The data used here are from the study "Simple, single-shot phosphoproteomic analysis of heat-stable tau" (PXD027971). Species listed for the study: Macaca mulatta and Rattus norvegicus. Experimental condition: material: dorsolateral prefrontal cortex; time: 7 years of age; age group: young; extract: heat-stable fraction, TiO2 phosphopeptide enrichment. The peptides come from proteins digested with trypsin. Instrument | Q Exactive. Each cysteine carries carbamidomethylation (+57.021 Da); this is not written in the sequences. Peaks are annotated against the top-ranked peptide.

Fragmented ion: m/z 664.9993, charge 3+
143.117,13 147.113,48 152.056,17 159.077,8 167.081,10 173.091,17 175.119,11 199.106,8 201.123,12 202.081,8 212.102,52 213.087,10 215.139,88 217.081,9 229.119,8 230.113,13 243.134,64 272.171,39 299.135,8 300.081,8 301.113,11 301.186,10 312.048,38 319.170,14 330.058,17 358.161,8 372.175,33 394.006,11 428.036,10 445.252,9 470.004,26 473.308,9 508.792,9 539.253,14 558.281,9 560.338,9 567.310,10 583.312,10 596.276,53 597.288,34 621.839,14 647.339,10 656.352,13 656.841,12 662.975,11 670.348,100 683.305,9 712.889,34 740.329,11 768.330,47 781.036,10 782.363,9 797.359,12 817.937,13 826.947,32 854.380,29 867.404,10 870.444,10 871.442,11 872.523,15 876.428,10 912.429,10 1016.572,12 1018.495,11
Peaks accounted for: [(147.113, "y1+"), (215.139, "a2+"), (243.134, "b2+"), (358.161, "int. EEV"), (372.175, "b3+"), (473.308, "y4+"), (508.792, "y10++"), (560.338, "y5+"), (621.839, "y12++"), (656.352, "y13-H3PO4++"), (712.889, "y14-H3PO4++"), (826.947, "y16-H3PO4++"), (872.523, "y8+"), (1016.572, "y10+")]
Best match: IEEVLS[+79.9663]PEGSPSKSPTKK
Assignment confidence: almost certain, 99%
Chemical formula: C83H142N21O33P
Theoretical neutral mass: 1991.9817 Da
Matched intensity: 31%
Precursor neutral mass: 1991.976 Da